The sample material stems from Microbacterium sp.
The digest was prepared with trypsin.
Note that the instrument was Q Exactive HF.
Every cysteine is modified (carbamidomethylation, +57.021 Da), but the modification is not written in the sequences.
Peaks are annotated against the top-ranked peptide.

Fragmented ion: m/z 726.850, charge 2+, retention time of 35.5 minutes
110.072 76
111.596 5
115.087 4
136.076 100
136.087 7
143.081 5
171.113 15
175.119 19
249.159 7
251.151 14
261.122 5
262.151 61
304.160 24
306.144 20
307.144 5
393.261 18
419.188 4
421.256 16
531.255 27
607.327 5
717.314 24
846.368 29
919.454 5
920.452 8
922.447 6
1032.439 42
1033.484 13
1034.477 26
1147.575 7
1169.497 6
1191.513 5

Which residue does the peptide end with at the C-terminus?
Arginine, symbol R.

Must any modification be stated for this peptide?
No.

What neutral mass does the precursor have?
Computed: 1451.685 Da. Method: (m/z − 1.00728) × 2.

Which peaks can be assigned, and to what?
175.119 is y_1 +R; 262.151 is y_2 +S; 531.255 is y_5 +PGD; 717.314 is y_7 +GE; 846.368 is y_8 +E; 1032.439 is y_9 +W; 1169.497 is y_10 +H; 171.113 is b_2 +VA; 421.256 is b_4 +LH; 607.327 is b_5 +W; 922.447 is b_8 +EGE; 393.261 is a_4; 251.151 is int(LH); 110.072 is H immonium

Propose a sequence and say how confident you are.
VALHWEGEPGDSR (confidence 99%)

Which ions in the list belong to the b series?
b2, b4, b5 and b8.

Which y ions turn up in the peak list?
y1, y2, y5, y7, y8, y9 and y10.